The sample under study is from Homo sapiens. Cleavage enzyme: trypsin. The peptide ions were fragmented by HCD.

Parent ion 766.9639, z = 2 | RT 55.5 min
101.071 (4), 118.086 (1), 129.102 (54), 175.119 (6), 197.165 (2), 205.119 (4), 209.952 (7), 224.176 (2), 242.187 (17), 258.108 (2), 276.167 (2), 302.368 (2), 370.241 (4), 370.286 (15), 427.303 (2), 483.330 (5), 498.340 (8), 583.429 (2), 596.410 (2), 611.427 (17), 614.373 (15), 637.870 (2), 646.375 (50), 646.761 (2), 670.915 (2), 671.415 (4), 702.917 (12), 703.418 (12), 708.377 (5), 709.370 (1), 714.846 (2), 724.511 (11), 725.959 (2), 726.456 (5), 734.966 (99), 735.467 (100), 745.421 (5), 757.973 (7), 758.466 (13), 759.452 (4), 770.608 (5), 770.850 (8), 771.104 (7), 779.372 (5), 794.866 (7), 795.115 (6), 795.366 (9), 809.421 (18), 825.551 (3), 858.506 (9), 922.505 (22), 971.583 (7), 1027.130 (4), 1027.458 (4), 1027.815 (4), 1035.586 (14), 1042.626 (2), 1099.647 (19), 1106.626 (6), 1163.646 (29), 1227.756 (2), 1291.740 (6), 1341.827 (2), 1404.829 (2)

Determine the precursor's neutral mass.
Multiplying (m/z − 1.00728) by 2 gives a neutral mass of 1531.913 Da.

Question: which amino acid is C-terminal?
Arginine (R).

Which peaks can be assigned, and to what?
175.12 [y1], 276.17 [y2], 708.38 [y6], 809.42 [y7], 922.51 [y8], 1035.59 [y9], 1106.63 [y10], 1163.65 [y11], 1291.74 [y12], 646.38 [y12++], 1404.83 [y13], 702.92 [y13++], 242.19 [b2], 370.29 [b3], 427.30 [b4], 498.34 [b5], 611.43 [b6], 724.51 [b7], 825.55 [b8], 745.42 [y7-CH4SO], 858.51 [y8-CH4SO], 1042.63 [y10-CH4SO], 1099.65 [y11-CH4SO], 614.37 [y12-CH4SO++], 670.92 [y13-CH4SO++], 224.18 [b2-H2O], 583.43 [a6], 734.97 [precursor-CH4SO++], 703.42 [y13++ isotope], 735.47 [precursor-CH4SO++ isotope]

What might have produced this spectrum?
* KLKGAILTTM[Oxidation]LATR (99%)

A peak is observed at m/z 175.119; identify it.
The signal at m/z 175.119 corresponds to y1, namely the last residue (R), charge 1+.

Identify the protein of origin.
Calcium/calmodulin-dependent protein kinase type II subunit beta (CAMK2B, Q13554), residues 299 to 312 (not unique: other genes encoding it, 2).

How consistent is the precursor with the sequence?
The theoretical value, m/z 766.9633, yields a relative error of +0.8 ppm.